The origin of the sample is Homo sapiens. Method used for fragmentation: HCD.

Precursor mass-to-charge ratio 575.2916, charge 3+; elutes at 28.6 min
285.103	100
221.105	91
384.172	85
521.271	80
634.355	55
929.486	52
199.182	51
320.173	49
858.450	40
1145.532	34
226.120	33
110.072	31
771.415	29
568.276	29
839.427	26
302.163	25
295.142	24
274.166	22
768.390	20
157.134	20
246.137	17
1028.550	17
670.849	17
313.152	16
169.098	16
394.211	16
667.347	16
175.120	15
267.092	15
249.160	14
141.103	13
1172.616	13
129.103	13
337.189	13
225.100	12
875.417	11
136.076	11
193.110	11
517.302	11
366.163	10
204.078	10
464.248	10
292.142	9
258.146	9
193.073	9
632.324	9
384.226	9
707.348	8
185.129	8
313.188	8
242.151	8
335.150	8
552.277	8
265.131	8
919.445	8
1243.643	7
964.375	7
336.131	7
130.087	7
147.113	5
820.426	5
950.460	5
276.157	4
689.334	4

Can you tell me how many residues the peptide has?
It contains 17 residues.

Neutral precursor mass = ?
Neutral mass = 3 × (m/z − 1.00728) = 1722.853 Da.

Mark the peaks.
y1 +R	175.12
y4 +TTS	464.25
y5 +G	521.27
y6 +L	634.36
y7 +H	771.42
y8 +S	858.45
y9 +A	929.49
y10 +V	1028.55
y12 +GS	1172.62
y13 +A	1243.64
y14++ +P	670.85
b2 +M[+15.9949]H	285.10
b3 +V	384.17
b2-CH4SO	221.11
b2-H2O	267.09
b3-CH4SO	320.17
b3-H2O	366.16
int(PA-CO)	141.10
int(PA)	169.10
int(SH)	225.10
int(PAG)	226.12
int(SVA)	258.15
int(PAGS)	313.15
imm H	110.07

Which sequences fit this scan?
M[+15.9949]HVPAGSVASHLGTTSR
Confidence: high, 99%

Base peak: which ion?
Ion: b2. m/z: 285.103. Corresponds to the first 2 residues (MH), charge 1+.